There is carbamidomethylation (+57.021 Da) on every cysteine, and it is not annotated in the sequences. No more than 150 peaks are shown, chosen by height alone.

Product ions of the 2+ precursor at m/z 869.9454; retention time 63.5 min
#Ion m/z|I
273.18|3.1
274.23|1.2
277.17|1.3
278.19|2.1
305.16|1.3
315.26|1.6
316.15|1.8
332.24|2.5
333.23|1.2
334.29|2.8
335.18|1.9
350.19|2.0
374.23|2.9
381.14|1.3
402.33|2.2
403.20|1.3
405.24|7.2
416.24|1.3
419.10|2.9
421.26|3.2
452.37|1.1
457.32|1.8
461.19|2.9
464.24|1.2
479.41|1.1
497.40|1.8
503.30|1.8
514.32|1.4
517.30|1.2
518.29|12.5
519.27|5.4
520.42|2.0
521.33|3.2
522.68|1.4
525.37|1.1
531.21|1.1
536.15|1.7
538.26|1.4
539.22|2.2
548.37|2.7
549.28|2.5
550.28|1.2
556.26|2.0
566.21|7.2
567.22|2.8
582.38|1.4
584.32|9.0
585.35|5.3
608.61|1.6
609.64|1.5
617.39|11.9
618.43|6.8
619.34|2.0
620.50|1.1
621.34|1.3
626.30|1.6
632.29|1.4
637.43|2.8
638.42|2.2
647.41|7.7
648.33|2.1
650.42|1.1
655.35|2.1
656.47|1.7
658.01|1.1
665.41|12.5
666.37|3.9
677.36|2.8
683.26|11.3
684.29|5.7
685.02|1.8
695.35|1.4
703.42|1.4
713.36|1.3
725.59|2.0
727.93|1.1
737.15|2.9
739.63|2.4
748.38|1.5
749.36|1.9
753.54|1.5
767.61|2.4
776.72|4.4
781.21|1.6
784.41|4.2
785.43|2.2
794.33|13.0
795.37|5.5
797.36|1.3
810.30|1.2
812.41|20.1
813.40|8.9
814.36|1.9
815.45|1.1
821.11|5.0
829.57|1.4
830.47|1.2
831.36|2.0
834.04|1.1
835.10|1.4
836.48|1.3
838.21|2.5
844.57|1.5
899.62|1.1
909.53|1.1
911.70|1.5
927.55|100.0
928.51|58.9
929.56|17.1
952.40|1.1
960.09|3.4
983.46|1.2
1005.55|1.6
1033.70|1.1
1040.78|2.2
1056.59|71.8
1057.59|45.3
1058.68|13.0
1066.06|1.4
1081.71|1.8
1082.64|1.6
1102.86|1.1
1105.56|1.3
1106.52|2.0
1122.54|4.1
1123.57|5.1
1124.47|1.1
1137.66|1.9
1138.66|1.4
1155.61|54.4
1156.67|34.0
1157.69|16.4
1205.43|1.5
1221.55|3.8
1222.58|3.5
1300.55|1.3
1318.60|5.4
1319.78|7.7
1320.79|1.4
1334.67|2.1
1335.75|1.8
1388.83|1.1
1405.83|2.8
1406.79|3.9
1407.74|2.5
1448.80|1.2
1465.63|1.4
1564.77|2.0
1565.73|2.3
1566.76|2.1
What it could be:
1. GEFSYVEPNVVLMVR (99%)
Modified residues: none
Theoretical neutral mass: 1737.8760 Da
Precursor error: +0.1 ppm
Observed mass: 1737.876 Da
Order taken from the database: G1-F3, P8-V10, M13-R15
Matched peaks: 334.29 b(3), 405.24 y(3), 421.26 b(4), 518.29 y(4), 519.27 y(4) iso1, 556.26 a(5), 566.21 b(5)-H2O, 584.32 b(5), 617.39 y(5), 655.35 a(6), 665.41 b(6)-H2O, 666.37 b(6)-H2O iso1, 683.26 b(6), 684.29 b(6) iso1, 784.41 a(7), 794.33 b(7)-H2O, 795.37 b(7)-H2O iso1, 812.41 b(7), 813.40 b(7) iso1, 927.55 y(8), 928.51 y(8) iso1, 1056.59 y(9), 1057.59 y(9) iso1, 1122.54 b(10), 1155.61 y(10), 1156.67 y(10) iso1, 1221.55 b(11), 1222.58 b(11) iso1, 1334.67 b(12), 1335.75 b(12) iso1, 1405.83 y(12)

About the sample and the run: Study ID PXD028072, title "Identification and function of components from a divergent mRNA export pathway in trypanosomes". Species of origin: Trypanosoma cruzi Dm28c. Sample details: strain: Dm28c; genotype: wild type. Digestion enzyme: trypsin. Tandem mass spectra were obtained on LTQ Orbitrap XL ETD. Fragment masses are of low resolution, good to about 0.5 m/z.